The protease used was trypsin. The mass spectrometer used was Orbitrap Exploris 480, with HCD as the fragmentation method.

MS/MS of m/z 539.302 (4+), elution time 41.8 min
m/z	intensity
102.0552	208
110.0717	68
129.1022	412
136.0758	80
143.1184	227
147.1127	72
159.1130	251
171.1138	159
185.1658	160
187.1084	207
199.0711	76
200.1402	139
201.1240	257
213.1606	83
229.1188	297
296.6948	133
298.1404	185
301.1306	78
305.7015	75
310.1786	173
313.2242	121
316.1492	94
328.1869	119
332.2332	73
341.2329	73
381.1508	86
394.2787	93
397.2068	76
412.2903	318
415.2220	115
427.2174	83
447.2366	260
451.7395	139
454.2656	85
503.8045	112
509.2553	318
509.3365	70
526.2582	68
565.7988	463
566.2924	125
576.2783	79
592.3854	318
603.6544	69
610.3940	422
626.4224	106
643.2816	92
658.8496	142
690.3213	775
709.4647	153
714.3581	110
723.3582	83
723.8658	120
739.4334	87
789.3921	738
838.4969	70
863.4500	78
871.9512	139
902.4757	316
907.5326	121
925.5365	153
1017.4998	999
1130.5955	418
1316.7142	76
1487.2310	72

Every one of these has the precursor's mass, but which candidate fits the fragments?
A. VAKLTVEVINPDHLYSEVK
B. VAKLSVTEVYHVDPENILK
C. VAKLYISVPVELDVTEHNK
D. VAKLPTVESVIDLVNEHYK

D: VAKLPTVESVIDLVNEHYK.

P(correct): 0.99
Marked peaks: {"immonium E": 102.06, "immonium H": 110.07, "y1-H2O": 129.10, "immonium Y": 136.08, "a2": 143.12, "y1": 147.11, "int. SV-CO": 159.11, "b2": 171.11, "int. VI-CO": 185.17, "int. SV": 187.11, "int. AK": 200.14, "int. TV": 201.12, "int. VI": 213.16, "int. VE": 229.12, "b6-H2O²⁺": 296.69, "int. VES-H2O": 298.14, "int. HY": 301.13, "b6²⁺": 305.70, "y2": 310.18, "int. AKL": 313.22, "int. VES": 316.15, "int. VID": 328.19, "int. NEH": 381.15, "b4-H2O": 394.28, "b4": 412.29, "int. VESV": 415.22, "int. PTVE": 427.22, "y3": 447.24, "y7²⁺": 451.74, "b9-H2O²⁺": 454.27, "b10-H2O²⁺": 503.80, "y8²⁺": 509.26, "b5": 509.34, "y9²⁺": 565.80, "y4": 576.28, "b6-H2O": 592.39, "b6": 610.39, "y11²⁺": 658.85, "y5": 690.32, "b7": 709.46, "y12-H2O²⁺": 714.36, "y12²⁺": 723.36, "y12²⁺ M+1": 723.87, "y6": 789.39, "b8": 838.50, "y15-NH3²⁺": 863.45, "y15²⁺": 871.95, "y7": 902.48, "b9-H2O": 907.53, "b9": 925.54, "y8": 1017.50, "y9": 1130.60}